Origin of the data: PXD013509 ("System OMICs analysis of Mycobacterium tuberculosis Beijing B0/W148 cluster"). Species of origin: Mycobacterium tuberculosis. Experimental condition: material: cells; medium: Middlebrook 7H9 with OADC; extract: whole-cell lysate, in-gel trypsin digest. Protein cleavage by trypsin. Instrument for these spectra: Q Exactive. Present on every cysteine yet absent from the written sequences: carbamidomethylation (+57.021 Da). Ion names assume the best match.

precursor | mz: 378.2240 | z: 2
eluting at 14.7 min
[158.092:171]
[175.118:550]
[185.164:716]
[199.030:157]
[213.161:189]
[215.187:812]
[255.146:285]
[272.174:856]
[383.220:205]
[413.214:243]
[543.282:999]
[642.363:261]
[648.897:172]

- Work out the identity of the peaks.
  158.092	y1-NH3
175.118	y1
185.164	a2
213.161	b2
255.146	y2-NH3
272.174	y2
543.282	y5
642.363	y6

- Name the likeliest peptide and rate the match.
  IVAAEPR - probable

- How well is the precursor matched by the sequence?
  Theory gives m/z 378.2241; the error is then -0.4 ppm.

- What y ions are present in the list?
  y1, y2, y5 and y6.

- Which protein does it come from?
  O-phosphoserine sulfhydrylase (cysM, P9WP53), residues 205 to 211.